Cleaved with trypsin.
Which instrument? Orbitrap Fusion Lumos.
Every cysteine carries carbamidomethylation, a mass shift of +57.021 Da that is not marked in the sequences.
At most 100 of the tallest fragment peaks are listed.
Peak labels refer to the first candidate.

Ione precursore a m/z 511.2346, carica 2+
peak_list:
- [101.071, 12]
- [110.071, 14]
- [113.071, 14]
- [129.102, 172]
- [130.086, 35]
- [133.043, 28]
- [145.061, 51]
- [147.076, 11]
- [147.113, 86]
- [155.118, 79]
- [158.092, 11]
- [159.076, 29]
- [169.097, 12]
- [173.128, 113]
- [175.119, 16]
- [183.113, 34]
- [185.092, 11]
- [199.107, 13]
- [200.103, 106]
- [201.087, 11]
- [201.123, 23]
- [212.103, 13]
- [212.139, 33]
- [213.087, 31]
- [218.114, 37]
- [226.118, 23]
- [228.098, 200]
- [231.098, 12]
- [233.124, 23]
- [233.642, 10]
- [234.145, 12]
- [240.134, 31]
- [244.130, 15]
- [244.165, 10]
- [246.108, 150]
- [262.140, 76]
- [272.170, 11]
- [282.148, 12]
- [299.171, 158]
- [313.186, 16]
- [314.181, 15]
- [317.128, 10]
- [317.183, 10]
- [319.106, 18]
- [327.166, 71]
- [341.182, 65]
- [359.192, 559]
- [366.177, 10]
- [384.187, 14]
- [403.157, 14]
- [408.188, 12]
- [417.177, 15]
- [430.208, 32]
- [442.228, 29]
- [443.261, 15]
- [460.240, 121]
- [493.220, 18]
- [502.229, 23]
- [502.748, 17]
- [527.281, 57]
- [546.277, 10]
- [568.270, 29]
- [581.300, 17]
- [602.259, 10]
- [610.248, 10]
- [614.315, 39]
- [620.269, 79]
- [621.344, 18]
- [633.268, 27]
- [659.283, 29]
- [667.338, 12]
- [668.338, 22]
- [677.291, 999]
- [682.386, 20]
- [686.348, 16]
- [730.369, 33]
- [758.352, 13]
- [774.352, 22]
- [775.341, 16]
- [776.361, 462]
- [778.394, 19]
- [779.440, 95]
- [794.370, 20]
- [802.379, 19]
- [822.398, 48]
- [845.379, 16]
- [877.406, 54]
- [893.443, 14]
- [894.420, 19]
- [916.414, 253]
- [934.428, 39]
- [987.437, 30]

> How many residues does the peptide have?
Its length is 10 residues.

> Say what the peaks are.
y(1) at 147.113; y(2) at 262.140; y(3) at 359.192; y(4) at 460.240; y(5) at 620.269; y(6) at 677.291; y(7) at 776.361; y(8) at 877.406; y(9) at 934.428; b(2) at 145.061; b(3) at 246.108; y(1)-H2O at 129.102; y(1)-NH3 at 130.086; y(2)-H2O at 244.130; y(3)-H2O at 341.182; y(4)-H2O at 442.228; y(5)-H2O at 602.259; y(6)-H2O at 659.283; y(7)-H2O at 758.352; y(9)-H2O at 916.414; b(3)-H2O at 228.098; b(4)-H2O at 327.166; b(5)-H2O at 384.187; a(3) at 218.114; precursor-H2O²⁺ at 502.229; int. GT at 159.076; int. TV-CO at 173.128; int. TV-H2O at 183.113; int. PD-CO at 185.092; int. TP at 199.107; int. TV at 201.123; int. PD at 213.087; int. VGC at 317.128; int. GCT at 319.106; imm. C(cam) at 133.043

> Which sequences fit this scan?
{"SGTVGCTPDK": "99%"}

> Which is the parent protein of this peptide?
Gamma-interferon-inducible lysosomal thiol reductase (g.26186, A0A1B6GJS6, Cuerna arida), residues 105 to 114 (other genes whose proteins hold it: 1).

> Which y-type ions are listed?
y1, y2, y3, y4, y5, y6, y7, y8 and y9.